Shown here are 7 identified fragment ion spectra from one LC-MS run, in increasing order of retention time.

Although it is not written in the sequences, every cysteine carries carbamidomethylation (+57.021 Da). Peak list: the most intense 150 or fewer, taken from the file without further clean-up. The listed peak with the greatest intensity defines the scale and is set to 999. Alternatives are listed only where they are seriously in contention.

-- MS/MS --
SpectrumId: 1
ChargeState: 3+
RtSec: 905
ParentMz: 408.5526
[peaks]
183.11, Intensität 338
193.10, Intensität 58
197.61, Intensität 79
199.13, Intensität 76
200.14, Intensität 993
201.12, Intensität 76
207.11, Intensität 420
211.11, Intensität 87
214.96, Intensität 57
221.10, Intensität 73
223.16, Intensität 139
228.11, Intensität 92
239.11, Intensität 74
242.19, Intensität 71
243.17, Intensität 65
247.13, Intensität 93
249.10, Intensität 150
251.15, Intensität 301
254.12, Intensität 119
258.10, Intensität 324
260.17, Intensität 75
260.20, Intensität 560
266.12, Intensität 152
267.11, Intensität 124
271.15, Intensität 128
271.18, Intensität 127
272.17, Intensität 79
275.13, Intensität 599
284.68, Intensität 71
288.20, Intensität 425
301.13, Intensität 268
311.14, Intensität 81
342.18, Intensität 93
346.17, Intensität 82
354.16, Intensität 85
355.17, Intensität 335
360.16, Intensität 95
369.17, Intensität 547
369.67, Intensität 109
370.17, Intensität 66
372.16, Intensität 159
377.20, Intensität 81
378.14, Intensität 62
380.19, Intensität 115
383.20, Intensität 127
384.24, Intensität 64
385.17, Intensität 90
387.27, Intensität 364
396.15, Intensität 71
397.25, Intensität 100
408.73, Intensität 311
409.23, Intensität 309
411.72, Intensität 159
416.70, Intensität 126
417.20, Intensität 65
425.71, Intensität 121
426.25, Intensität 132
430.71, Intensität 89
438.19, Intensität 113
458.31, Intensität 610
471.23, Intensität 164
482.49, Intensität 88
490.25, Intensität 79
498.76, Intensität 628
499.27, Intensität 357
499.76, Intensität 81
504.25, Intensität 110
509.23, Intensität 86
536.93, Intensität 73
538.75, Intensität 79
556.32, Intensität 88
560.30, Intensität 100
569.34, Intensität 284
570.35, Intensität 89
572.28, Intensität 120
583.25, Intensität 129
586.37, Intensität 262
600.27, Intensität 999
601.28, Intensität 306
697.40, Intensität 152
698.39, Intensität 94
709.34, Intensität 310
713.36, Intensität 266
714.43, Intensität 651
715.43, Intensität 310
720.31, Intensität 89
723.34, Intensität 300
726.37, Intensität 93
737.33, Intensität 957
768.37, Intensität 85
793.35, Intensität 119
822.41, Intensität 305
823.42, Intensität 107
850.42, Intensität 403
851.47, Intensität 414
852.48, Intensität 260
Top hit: AYHHQQAVLR via the M+1 peak
Confidence: 85%
Alternatives: NINRAEEHLK (prob. 10%)
Peaks accounted for for the first candidate:
ion	m/z
a2	207.11
y2-NH3	271.18
y2	288.20
b3-H2O	354.16
b3	372.16
y3	387.27
y7(2+)	426.25
internal-YHH	438.19
y4	458.31
b4	509.23
y5-NH3	569.34
y5-NH3 13C	570.35
y5	586.37
y6-NH3	697.40
y6	714.43
y6 13C	715.43
y7	851.47

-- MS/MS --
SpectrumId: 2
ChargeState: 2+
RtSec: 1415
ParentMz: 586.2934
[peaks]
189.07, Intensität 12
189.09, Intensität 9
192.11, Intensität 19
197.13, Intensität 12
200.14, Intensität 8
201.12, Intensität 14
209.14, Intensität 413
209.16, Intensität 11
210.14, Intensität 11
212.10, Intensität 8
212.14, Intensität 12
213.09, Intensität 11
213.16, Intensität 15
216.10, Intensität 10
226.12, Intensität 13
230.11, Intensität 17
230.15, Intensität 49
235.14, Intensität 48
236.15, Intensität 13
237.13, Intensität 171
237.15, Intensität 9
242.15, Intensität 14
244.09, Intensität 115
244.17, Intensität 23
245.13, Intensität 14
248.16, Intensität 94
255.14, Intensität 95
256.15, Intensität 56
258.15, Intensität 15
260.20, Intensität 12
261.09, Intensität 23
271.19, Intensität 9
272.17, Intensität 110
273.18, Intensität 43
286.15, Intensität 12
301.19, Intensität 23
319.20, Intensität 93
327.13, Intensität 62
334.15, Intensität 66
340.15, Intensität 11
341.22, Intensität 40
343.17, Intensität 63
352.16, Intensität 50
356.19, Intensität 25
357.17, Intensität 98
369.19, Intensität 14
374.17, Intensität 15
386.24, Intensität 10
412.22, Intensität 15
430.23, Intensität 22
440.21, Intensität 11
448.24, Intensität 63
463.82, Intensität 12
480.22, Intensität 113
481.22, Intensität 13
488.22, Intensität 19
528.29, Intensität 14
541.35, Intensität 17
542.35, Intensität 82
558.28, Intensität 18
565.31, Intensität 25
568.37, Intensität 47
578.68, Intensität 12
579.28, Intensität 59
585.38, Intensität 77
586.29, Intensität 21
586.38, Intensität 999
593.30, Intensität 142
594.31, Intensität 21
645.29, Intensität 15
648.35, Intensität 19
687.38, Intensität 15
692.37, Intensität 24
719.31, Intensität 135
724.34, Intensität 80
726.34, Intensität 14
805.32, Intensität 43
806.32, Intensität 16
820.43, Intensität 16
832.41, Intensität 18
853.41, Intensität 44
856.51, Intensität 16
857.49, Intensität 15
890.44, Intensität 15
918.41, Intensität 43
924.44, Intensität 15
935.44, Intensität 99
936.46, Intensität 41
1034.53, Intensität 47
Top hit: HVDQLMEATK
Confidence: 99%
Peaks accounted for:
ion	m/z
a2	209.14
a2 13C	210.14
internal-DQ-CO	216.10
y2-H2O	230.15
b2	237.13
internal-QL	242.15
internal-DQ	244.09
internal-LM	245.13
y2	248.16
internal-ME	261.09
y3-H2O	301.19
y3	319.20
b3-H2O	334.15
b3	352.16
internal-LME	374.17
y4-H2O	430.23
y4	448.24
b4	480.22
b4 13C	481.22
a5	565.31
y5	579.28
b5	593.30
y6	692.37
b6	724.34
y7	820.43
y8-NH3	918.41
b8	924.44
y8	935.44
y9	1034.53

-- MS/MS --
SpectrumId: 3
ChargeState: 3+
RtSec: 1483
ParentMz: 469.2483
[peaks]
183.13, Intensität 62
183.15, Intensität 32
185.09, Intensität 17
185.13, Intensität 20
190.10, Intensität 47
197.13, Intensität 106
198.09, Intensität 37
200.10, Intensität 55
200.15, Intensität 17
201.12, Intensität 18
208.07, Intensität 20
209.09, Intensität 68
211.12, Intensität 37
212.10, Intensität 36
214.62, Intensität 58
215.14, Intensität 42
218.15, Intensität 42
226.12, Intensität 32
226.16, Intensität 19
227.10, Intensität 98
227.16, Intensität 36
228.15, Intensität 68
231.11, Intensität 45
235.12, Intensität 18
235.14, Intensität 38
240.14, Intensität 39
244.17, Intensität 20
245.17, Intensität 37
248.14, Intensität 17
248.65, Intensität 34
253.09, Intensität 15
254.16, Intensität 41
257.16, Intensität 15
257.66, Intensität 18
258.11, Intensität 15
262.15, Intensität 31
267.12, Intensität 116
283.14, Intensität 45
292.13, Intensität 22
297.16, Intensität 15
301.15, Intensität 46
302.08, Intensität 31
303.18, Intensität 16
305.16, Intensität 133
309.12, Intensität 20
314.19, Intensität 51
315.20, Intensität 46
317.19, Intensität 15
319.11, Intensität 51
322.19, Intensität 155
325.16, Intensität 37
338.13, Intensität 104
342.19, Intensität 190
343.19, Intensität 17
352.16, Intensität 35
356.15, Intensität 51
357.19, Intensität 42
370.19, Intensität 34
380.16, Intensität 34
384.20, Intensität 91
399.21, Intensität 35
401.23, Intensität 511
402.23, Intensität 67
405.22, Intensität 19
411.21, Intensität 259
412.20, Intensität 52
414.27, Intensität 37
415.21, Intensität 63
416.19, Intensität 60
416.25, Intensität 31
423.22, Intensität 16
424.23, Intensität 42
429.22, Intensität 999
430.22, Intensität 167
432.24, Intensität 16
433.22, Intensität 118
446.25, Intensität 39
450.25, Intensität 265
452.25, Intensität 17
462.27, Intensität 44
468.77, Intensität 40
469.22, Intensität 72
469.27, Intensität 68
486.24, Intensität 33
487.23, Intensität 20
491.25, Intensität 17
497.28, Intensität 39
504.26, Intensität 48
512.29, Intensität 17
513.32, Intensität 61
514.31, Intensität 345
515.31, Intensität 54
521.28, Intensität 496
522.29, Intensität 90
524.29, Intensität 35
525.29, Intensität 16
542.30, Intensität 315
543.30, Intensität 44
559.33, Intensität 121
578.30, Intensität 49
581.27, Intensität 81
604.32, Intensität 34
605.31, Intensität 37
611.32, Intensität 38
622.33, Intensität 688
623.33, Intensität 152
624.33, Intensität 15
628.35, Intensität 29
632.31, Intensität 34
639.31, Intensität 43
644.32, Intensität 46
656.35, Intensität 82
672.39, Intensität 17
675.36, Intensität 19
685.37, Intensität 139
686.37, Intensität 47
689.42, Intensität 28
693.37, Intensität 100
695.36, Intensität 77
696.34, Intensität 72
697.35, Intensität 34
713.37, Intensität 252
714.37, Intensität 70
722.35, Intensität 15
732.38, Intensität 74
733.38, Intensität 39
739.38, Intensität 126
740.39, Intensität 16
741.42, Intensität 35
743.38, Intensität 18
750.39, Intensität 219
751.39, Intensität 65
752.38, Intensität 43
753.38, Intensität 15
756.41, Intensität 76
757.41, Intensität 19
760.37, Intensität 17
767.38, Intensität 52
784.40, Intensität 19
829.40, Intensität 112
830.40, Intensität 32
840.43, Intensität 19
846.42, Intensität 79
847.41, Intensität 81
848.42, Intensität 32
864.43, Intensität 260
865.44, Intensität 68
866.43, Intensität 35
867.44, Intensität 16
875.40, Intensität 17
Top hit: RANSINGATAQFR
Confidence: 99%
Peaks accounted for:
ion	m/z
internal-AQ	200.10
a2	200.15
b2-NH3	211.12
b2	228.15
internal-TAQ-H2O	283.14
internal-TAQ	301.15
y2-NH3	305.16
a3	314.19
y2	322.19
b3-NH3	325.16
b3	342.19
b3 13C	343.19
b7(2+)	357.19
a4	401.23
a4 13C	402.23
b4-H2O	411.21
b4-NH3	412.20
b4	429.22
b4 13C	430.22
y3-H2O	432.24
y3-NH3	433.22
y3	450.25
y4-NH3	504.26
a5	514.31
a5 13C	515.31
y4	521.28
y4 13C	522.29
b5-H2O	524.29
b5-H2O 13C	525.29
b5	542.30
b5 13C	543.30
y5-H2O	604.32
y5-NH3	605.31
y5	622.33
y5 13C	623.33
y5 13C2	624.33
a6	628.35
b6	656.35
y6-H2O	675.36
a7	685.37
a7 13C	686.37
y6	693.37
b7-H2O	695.36
b7-NH3	696.34
b7-NH3 13C	697.35
b7	713.37
b7 13C	714.37
y7-H2O	732.38
y7	750.39
y7 13C	751.39
a8	756.41
a8 13C	757.41
b8-NH3	767.38
b8	784.40
y8-H2O	846.42
y8-NH3	847.41
y8-NH3 13C	848.42
y8	864.43
y8 13C	865.44
y8 13C2	866.43
y8 13C3	867.44

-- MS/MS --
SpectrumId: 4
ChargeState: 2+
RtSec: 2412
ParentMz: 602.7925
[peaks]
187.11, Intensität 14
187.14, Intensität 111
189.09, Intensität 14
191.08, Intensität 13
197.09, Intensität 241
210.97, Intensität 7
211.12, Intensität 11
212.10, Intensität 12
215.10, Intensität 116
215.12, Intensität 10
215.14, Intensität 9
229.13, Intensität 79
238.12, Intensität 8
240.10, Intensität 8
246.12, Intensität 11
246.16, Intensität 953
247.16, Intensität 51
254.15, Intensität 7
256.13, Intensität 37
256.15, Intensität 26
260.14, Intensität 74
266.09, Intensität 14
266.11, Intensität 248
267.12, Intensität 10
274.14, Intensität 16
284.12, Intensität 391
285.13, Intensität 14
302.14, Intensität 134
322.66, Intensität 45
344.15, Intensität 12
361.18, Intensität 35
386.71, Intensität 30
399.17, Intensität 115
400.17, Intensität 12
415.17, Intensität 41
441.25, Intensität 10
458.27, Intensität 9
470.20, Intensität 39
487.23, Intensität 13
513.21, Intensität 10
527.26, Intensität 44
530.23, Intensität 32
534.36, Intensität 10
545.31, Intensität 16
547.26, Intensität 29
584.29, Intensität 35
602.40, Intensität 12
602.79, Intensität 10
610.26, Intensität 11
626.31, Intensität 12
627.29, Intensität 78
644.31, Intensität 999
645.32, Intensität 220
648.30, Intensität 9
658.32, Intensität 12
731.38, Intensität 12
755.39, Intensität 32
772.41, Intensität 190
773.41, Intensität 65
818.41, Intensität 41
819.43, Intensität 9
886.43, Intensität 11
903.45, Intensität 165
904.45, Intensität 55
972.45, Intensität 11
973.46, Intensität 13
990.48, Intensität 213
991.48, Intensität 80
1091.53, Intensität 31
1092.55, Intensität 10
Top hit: [+42.0106]-ATSMKPWDAR
Confidence: 99%
Peaks accounted for:
ion	m/z
a2	187.11
internal-TS	189.09
b2-H2O	197.09
b2	215.10
y2-NH3	229.13
y2	246.16
y2 13C	247.16
internal-MK	260.14
a3	274.14
b3-H2O	284.12
b3-H2O 13C	285.13
b3	302.14
y5(2+)	322.66
y3-NH3	344.15
y3	361.18
y6(2+)	386.71
internal-PWD	399.17
internal-PWD 13C	400.17
b4-H2O	415.17
internal-PWDA	470.20
y8-NH3(2+)	487.23
internal-KPWD	527.26
y4-NH3	530.23
y4	547.26
parent(2+)	602.79
y5-H2O	626.31
y5-NH3	627.29
y5	644.31
y5 13C	645.32
b6	658.32
y6-NH3	755.39
y6	772.41
y6 13C	773.41
y7-NH3	886.43
y7	903.45
y7 13C	904.45
y8-NH3	973.46
y8	990.48
y8 13C	991.48
y9	1091.53

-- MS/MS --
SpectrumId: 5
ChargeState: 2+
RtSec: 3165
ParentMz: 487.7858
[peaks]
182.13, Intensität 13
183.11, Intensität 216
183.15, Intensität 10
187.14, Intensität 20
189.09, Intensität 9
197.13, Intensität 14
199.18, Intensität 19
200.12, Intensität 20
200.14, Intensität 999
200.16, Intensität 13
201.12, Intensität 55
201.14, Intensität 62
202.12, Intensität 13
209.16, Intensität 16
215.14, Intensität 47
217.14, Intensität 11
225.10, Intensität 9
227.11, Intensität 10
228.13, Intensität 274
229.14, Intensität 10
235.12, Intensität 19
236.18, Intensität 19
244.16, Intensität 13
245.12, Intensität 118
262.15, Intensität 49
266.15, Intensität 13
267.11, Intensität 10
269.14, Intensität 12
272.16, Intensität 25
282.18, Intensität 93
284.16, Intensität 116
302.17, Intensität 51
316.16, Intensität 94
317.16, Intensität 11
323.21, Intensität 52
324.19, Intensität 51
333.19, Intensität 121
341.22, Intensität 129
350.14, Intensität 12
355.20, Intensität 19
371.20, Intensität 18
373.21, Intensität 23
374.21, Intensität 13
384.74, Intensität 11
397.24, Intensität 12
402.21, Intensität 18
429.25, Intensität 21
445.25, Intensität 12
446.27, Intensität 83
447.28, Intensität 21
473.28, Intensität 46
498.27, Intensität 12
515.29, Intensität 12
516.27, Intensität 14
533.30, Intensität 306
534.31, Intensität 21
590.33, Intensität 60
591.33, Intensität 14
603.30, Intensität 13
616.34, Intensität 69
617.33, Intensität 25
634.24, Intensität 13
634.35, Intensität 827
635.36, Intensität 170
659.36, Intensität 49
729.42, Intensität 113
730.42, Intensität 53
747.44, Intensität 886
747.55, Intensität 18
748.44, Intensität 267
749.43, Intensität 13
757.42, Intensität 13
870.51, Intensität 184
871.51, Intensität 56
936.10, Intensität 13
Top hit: NLLTSLASR
Confidence: 99%
Peaks accounted for:
ion	m/z
internal-SL-H2O	183.11
internal-LT-CO	187.14
internal-TS	189.09
internal-LT-H2O	197.13
a2	200.14
internal-SL	201.12
a2 13C	201.14
internal-LT	215.14
b2	228.13
b2 13C	229.14
y2-NH3	245.12
y2	262.15
internal-SLA	272.16
internal-LTS-H2O	284.16
internal-LTS	302.17
y3-NH3	316.16
y3-NH3 13C	317.16
b3-H2O	323.21
b3-NH3	324.19
y3	333.19
b3	341.22
internal-TSLA	373.21
internal-TSLA 13C	374.21
y4-NH3	429.25
y4	446.27
y4 13C	447.28
y5-H2O	515.29
y5-NH3	516.27
y5	533.30
y5 13C	534.31
y6-H2O	616.34
y6-NH3	617.33
y6	634.35
y6 13C	635.36
y7-H2O	729.42
y7	747.44
y7 13C	748.44

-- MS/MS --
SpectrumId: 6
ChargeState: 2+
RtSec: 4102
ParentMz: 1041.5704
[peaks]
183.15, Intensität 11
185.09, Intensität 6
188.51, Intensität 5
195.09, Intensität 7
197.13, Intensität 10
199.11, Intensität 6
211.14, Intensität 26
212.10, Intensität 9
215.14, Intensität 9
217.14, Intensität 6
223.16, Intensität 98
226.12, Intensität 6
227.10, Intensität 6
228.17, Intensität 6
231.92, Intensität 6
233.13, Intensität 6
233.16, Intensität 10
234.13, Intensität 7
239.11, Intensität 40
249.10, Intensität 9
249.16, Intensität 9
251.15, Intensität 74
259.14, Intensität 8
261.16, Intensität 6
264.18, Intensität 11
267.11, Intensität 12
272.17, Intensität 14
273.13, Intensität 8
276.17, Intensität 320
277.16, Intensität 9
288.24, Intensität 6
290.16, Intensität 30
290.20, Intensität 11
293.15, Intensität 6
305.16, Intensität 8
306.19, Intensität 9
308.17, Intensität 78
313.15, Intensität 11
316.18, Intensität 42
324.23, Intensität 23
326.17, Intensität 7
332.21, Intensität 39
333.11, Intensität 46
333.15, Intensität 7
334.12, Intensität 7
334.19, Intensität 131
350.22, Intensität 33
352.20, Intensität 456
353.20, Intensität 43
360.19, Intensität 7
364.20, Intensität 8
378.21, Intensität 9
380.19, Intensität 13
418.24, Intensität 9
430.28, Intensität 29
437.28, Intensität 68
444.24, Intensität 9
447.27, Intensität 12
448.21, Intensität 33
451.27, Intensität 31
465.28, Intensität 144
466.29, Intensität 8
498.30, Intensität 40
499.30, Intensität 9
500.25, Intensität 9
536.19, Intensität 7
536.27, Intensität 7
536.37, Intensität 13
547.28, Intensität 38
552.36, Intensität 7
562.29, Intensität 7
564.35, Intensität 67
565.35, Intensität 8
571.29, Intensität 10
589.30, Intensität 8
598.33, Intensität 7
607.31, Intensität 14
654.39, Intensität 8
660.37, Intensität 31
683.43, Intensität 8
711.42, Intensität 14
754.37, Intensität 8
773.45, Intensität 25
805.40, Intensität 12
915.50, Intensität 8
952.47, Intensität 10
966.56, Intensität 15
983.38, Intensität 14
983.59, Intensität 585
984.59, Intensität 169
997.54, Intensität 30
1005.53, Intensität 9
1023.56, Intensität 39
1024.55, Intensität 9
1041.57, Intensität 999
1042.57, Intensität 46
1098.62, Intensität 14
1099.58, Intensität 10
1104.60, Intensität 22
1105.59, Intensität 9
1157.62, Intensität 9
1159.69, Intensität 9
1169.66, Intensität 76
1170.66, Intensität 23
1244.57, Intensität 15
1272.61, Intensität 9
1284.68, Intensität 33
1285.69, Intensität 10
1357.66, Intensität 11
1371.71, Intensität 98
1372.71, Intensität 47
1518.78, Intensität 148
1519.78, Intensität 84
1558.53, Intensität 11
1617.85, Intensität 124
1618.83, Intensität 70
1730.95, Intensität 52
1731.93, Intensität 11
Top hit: LTHIVFSDADPILLVGDTR
Confidence: 99%
Peaks accounted for:
ion	m/z
internal-PI-CO	183.15
b2-H2O	197.13
internal-PI	211.14
b2	215.14
internal-HI-CO	223.16
internal-TH	239.11
internal-HI	251.15
y2-NH3	259.14
y2	276.17
internal-PIL	324.23
internal-DPI	326.17
b3-H2O	334.19
internal-HIV	350.22
b3	352.20
b3 13C	353.20
a4	437.28
b4-H2O	447.27
y4	448.21
internal-THIV	451.27
b4	465.28
b4 13C	466.29
y5	547.28
b5	564.35
b5 13C	565.35
y6	660.37
a6	683.43
b6	711.42
y7	773.45
y9-NH3	966.56
y9	983.59
y9 13C	984.59
y10	1098.62
y11	1169.66
y11 13C	1170.66
y12	1284.68
y12 13C	1285.69
y13	1371.71
y13 13C	1372.71
y14	1518.78
y14 13C	1519.78
y15	1617.85
Apparently also in the isolation window: DAEPENALEYFSVANCVR, 2+, precursor 1042.47. Ions: y7 805.40, y8 952.47, y10 1244.57, y11 1357.66

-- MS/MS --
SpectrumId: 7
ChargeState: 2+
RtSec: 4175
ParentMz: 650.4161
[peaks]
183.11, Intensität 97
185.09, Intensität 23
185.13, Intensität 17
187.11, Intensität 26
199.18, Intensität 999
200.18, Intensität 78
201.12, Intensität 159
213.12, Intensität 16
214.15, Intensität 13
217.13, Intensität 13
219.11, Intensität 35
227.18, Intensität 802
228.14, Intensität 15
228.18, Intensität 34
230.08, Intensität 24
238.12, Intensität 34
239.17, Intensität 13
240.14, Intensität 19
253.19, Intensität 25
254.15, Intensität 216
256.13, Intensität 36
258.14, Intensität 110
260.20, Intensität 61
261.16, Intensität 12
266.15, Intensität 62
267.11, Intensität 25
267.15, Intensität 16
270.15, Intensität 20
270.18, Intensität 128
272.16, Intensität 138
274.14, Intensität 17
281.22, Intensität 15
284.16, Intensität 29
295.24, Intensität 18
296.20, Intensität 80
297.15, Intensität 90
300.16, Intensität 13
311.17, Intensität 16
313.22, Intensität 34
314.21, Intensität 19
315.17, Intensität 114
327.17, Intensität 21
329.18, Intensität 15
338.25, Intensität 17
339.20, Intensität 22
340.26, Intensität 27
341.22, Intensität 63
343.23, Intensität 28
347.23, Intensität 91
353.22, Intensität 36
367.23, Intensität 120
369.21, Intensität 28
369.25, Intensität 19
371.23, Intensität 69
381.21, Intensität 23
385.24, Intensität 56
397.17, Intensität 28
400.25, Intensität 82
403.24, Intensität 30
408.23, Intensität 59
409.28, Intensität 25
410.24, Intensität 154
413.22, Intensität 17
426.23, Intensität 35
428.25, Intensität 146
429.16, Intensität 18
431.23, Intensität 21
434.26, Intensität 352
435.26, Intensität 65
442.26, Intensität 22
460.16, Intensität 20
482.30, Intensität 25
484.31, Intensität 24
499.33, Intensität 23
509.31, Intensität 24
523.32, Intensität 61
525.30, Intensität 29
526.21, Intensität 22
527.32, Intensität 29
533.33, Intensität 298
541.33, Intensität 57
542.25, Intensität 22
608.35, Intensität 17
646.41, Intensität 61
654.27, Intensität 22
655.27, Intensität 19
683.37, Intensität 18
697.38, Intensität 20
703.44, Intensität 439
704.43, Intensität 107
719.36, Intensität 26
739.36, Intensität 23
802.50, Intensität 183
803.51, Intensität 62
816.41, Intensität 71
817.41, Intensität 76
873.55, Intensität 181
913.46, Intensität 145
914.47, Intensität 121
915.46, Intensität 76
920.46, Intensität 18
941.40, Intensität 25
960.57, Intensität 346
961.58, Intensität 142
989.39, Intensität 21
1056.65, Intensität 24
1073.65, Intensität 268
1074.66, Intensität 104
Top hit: ILLSAVGIVSSIK
Confidence: 99%
Peaks accounted for:
ion	m/z
internal-LS-H2O	183.11
internal-VS	187.11
a2	199.18
a2 13C	200.18
internal-LS	201.12
b2	227.18
internal-AVG	228.14
b2 13C	228.18
internal-SAV-H2O	240.14
internal-LSA-H2O	254.15
internal-VSS-H2O	256.13
internal-SAV	258.14
y2	260.20
internal-VGI	270.18
internal-LSA	272.16
internal-VSS	274.14
internal-LLS-H2O	296.20
internal-LLS	314.21
internal-SAVG	315.17
b3	340.26
internal-AVGI	341.22
y3	347.23
internal-VGIV	369.25
internal-LSAV	371.23
internal-LLSA	385.24
b4-H2O	409.28
y4	434.26
y4 13C	435.26
y5	533.33
y6	646.41
y7	703.44
y8	802.50
y8 13C	803.51
y9	873.55
y10	960.57
y10 13C	961.58
y11	1073.65
y11 13C	1074.66

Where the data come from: The analysed material came from Leishmania mexicana MHOM/GT/2001/U1103. Protease for the digest: trypsin. Recorded with HCD fragmentation (instrument: Q Exactive).